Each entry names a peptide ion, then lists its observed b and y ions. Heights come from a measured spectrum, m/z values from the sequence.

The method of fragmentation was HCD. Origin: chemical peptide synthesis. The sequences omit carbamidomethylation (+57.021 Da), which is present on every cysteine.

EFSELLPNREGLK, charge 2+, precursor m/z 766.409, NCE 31
147.113, 6% (y1+)
260.197, 1% (y2+)
277.118, 7% (b2+)
317.218, 4% (y3+)
364.150, 5% (b3+)
407.233, 3% (y7++)
446.261, 1% (y4+)
463.775, 3% (y8++)
493.193, 11% (b4+)
520.317, 3% (y9++)
584.838, 3% (y10++)
602.362, 2% (y5+)
606.277, 10% (b5+)
628.354, 11% (y11++)
701.888, 5% (y12++)
716.405, 3% (y6+)
719.361, 3% (b6+)
813.458, 100% (y7+)
926.542, 26% (y8+)
1039.626, 14% (y9+)
1168.668, 5% (y10+)
1215.600, 2% (b10+)
1255.700, 11% (y11+)
1272.622, 2% (b11+)
1385.706, 4% (b12+)

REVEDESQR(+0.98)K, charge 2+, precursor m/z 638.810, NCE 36
147.113, 85% (y1+)
286.151, 5% (b2+)
304.198, 6% (y2+)
385.219, 6% (b3+)
423.185, 6% (b7++)
514.262, 30% (b4+)
629.289, 100% (b5+)
648.331, 5% (y5+)
758.332, 82% (b6+)
845.364, 57% (b7+)
973.422, 96% (b8+)

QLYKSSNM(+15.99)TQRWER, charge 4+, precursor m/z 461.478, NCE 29
175.119, 19% (y1+)
323.675, 5% (y4++)
387.704, 36% (y5++)
438.228, 49% (y6++)
480.233, 37% (y11+++)
490.241, 10% (y3+)
511.745, 26% (y7++)
534.588, 35% (y12+++)
535.253, 12% (b9++)
568.767, 21% (y8++)
572.283, 13% (y13+++)
612.283, 23% (y9++)
655.799, 100% (y10++)
719.846, 20% (y11++)

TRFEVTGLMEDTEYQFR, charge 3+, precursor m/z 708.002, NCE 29
175.119, 17% (y1+)
322.187, 21% (y2+)
450.246, 18% (y3+)
452.748, 8% (b8++)
518.268, 5% (b9++)
534.267, 8% (b4+)
613.309, 73% (y4+)
633.336, 17% (b5+)
734.383, 16% (b6+)
742.352, 29% (y5+)
791.405, 68% (b7+)
843.400, 41% (y6+)
904.489, 100% (b8+)
958.427, 65% (y7+)
1035.529, 41% (b9+)
1087.469, 54% (y8+)
1164.572, 7% (b10+)
1218.510, 18% (y9+)

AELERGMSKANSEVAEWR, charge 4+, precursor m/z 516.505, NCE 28
175.119, 3% (y1+)
201.087, 26% (b2+)
281.143, 4% (y4++)
314.171, 1% (b3+)
330.677, 2% (y5++)
361.198, 26% (y2+)
468.558, 2% (b13+++)
490.241, 17% (y3+)
501.755, 2% (b9++)
540.935, 2% (y14+++)
561.278, 45% (y4+)
583.949, 13% (y15+++)
594.296, 4% (b11++)
599.315, 2% (b5+)
621.644, 100% (y16+++)
637.812, 4% (b12++)
638.818, 2% (y11++)
660.346, 21% (y5+)
664.658, 31% (y17+++)
702.333, 16% (b13++)
751.867, 8% (b14++)
787.377, 4% (b7+)
789.389, 5% (y6+)
874.409, 3% (b8+)
875.420, 1% (y15++)
876.421, 5% (y7+)
990.464, 2% (y8+)
1002.504, 1% (b9+)
1061.501, 1% (y9+)

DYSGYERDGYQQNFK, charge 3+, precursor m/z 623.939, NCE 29
147.113, 2% (y1+)
279.098, 9% (b2+)
294.181, 3% (y2+)
366.130, 2% (b3+)
408.224, 2% (y3+)
578.281, 2% (y9++)
642.802, 4% (y10++)
724.334, 7% (y11++)
752.844, 29% (y12++)
796.360, 100% (y13++)
884.426, 6% (y7+)
999.453, 2% (y8+)